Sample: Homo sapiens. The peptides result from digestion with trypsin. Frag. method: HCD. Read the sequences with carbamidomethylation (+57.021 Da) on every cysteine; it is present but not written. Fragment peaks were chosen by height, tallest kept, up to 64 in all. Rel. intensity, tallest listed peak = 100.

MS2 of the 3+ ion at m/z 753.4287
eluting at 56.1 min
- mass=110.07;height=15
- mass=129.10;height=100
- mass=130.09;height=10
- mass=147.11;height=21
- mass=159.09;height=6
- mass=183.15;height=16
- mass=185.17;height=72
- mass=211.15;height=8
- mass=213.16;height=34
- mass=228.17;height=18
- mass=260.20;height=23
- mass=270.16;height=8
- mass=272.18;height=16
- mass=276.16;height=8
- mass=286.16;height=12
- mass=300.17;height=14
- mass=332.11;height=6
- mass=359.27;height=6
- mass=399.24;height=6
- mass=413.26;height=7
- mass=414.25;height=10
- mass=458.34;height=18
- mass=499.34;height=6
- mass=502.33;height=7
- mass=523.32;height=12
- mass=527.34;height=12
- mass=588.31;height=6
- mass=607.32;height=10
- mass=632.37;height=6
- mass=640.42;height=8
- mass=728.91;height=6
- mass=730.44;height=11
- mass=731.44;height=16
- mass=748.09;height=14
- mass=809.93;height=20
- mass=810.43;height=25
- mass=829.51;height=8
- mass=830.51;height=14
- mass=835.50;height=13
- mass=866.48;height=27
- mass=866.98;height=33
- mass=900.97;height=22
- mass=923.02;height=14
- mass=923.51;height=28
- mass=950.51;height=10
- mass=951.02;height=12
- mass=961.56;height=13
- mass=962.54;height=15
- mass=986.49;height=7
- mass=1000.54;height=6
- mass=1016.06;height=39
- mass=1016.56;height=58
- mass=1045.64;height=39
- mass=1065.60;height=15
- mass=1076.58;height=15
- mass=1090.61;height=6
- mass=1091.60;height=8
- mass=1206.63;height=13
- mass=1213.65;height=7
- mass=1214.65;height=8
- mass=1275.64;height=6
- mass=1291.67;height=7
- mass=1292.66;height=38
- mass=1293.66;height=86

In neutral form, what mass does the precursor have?
(m/z − 1.00728) × 3 = 2257.264 Da.

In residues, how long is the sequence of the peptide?
Number of residues: 19.

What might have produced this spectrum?
KVWIIYSADHPLYVDVVLK
Estimated confidence: 99%

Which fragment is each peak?
110.07 = H immonium, 129.10 = y1-18, 130.09 = y1-17, 147.11 = y1, 159.09 = W immonium, 185.17 = internal VL-28, 211.15 = b2-17, 213.16 = internal VL, 228.17 = b2, 260.20 = y2, 286.16 = internal VW, 359.27 = y3, 399.24 = internal VWI, 413.26 = internal WII, 414.25 = b3, 458.34 = y4, 499.34 = a4, 523.32 = y9(2+), 527.34 = b4, 588.31 = internal PLYVD, 607.32 = b10(2+), 640.42 = b5, 809.93 = y14(2+), 810.43 = y14(2+) 13C, 835.50 = y7, 866.48 = y15(2+), 866.98 = y15(2+) 13C, 900.97 = b15(2+), 923.02 = y16(2+), 923.51 = y16(2+) 13C, 950.51 = b16(2+), 961.56 = b8, 1016.06 = y17(2+), 1016.56 = y17(2+) 13C, 1045.64 = y9, 1065.60 = y18(2+), 1076.58 = b9, 1213.65 = b10, 1214.65 = b10 13C